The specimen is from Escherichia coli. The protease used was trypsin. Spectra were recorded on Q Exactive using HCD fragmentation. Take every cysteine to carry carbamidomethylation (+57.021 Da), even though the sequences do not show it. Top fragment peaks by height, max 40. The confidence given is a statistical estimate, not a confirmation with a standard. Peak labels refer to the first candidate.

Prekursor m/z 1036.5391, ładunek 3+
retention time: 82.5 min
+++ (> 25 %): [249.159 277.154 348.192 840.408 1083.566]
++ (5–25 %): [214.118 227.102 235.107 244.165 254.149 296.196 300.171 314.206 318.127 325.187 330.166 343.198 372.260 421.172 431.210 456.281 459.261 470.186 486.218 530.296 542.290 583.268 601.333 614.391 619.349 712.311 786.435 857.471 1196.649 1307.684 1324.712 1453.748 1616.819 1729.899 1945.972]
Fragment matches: 244.165: y_2, 372.260: y_3, 614.391: y_5, 786.435: y_7, 857.471: y_8, 1083.566: y_10, 542.290: y_10^2, 1196.649: y_11, 1324.712: y_12, 1453.748: y_13, 1616.819: y_14, 1729.899: y_15, 1945.972: y_17, 277.154: b_2, 348.192: b_3, 619.349: b_6, 1307.684: y_12-NH3, 601.333: b_6-H2O, 249.159: a_2, 227.102: PE internal, 235.107: YA internal, 296.196: SLL-H2O internal, 300.171: LW internal, 314.206: SLL internal, 318.127: WM internal, 330.166: LSE internal, 343.198: AASL internal, 421.172: YEQ internal, 431.210: LWM internal, 470.186: PEAGD internal, 583.268: PEAGDL internal
Top hit: LYAASLLWMLSELYEQLPEAGDLEKPK [99%]
Modified residues: none
Elemental formula: C144H223N31O43S
Calculated monoisotopic mass: 3106.5937 Da
Error: +0.6 ppm
Share of listed intensity explained: 83%
Cleavages seen: 15 of 26
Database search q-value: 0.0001
Protein match: Uncharacterized protein YjgR (yjgR, P39342)
Residues: 234-260
Measured neutral mass: 3106.595 Da